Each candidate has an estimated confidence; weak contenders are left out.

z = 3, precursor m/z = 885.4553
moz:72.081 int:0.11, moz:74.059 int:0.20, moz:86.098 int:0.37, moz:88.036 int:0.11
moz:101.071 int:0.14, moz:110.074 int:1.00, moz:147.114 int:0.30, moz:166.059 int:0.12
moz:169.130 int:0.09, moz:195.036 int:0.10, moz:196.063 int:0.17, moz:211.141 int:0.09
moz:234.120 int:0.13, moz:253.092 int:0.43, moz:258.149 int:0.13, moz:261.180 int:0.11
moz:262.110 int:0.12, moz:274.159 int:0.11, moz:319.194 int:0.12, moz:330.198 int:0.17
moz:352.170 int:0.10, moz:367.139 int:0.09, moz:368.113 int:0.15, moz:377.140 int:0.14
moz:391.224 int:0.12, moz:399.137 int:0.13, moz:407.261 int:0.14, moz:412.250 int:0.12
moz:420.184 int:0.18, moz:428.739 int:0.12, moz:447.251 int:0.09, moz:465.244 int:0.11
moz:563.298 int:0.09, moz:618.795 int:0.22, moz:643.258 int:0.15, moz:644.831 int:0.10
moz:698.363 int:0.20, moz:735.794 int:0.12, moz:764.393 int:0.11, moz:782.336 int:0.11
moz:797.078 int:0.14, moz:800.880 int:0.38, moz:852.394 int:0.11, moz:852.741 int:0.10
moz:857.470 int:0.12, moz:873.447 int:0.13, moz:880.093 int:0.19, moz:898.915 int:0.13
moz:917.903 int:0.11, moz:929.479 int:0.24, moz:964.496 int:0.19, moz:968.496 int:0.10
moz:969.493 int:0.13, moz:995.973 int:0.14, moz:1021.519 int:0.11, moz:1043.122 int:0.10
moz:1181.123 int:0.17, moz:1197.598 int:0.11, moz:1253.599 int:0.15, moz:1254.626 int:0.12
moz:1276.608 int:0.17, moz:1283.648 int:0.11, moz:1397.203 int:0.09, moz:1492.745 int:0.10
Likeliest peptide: VIHDNFEIVEGLMTTVHAVTATQ[+0.9840]K (doubtful) / VIHDN[+0.9840]FEIVEGLMTTVHAVTATQK (doubtful)
The peaks do not settle the modification site.
Measured neutral mass: 2653.344 Da
Explained peaks, taking the likeliest candidate:
  147.114 y1+
  74.059 y1++
  428.739 y8++
  644.831 y12++
  465.244 b4+
  968.496 b8+
  1253.599 b11+
  1254.626 b23++
  258.149 y2-H2O+
  447.251 b4-H2O+
  618.795 b11-NH3++
  1181.123 b22-H2O++
  367.139 internal-HDN
  377.140 internal-DNF
  72.081 imm(V)
  86.098 imm(L/I)
  110.074 imm(H)

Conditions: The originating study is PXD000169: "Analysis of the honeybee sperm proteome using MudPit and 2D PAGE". The sample comes from Apis mellifera. The study catalogues the proteins of honeybee sperm. Sperm was separated from seminal fluid of pooled ejaculates from sexually mature males and analysed by 2D PAGE with LC-MS of spots and by gel-free MudPIT. Semen from mature males pooled, sperm pelleted by repeated centrifugation in Hayes solution; trypsin digestion; MudPIT: strong cation exchange then C18 reverse-phase HPLC on Agilent QTOF; 2D PAGE spots on C18 with Agilent ion trap. Sample details: material: sperm; time: adult male, 2-3 weeks after emergence; method: MudPIT, strong cation exchange then C18, Agilent QTOF. Digest: trypsin.